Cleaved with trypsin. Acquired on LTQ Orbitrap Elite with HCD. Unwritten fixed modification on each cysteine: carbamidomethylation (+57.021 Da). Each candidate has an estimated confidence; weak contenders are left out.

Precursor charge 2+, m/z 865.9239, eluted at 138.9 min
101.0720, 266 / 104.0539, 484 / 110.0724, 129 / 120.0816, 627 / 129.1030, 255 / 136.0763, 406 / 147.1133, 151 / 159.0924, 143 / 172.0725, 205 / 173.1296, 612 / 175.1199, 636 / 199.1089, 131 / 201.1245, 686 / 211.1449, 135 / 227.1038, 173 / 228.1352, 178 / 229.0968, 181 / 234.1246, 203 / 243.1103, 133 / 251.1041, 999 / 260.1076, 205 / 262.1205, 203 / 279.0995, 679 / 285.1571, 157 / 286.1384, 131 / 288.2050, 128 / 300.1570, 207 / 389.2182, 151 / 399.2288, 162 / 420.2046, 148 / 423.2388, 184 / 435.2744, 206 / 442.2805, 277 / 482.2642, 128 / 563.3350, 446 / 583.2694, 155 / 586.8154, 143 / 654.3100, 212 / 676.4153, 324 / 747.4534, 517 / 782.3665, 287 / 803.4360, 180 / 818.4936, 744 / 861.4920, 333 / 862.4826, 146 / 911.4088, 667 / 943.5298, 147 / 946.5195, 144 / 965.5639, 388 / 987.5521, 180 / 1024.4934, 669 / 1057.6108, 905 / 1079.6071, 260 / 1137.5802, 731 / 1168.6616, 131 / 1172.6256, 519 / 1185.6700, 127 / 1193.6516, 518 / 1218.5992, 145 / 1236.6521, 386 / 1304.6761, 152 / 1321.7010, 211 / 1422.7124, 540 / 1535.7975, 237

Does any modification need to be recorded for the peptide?
No, nothing to report.

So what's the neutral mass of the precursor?
Mass (neutral) 1729.833 Da, computed as (m/z − 1.00728) × 2.

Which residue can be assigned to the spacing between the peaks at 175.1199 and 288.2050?
The spacing of 113.0851 matches leucine or isoleucine (L/I), whose residue mass is 113.0841.

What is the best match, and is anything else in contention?
DYMQNNFAAIQFLR (very strong)

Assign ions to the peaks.
175.1199 → y1
288.2050 → y2
435.2744 → y3
563.3350 → y4
676.4153 → y5
747.4534 → y6
818.4936 → y7
965.5639 → y8
1079.6071 → y9
1193.6516 → y10
1321.7010 → y11
279.0995 → b2
1304.6761 → y11-NH3
251.1041 → a2
389.2182 → internal IQF
101.0720 → immonium Q
104.0539 → immonium M
120.0816 → immonium F
136.0763 → immonium Y

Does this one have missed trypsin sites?
No site was missed.

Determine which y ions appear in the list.
y1, y2, y3, y4, y5, y6, y7, y8, y9, y10 and y11.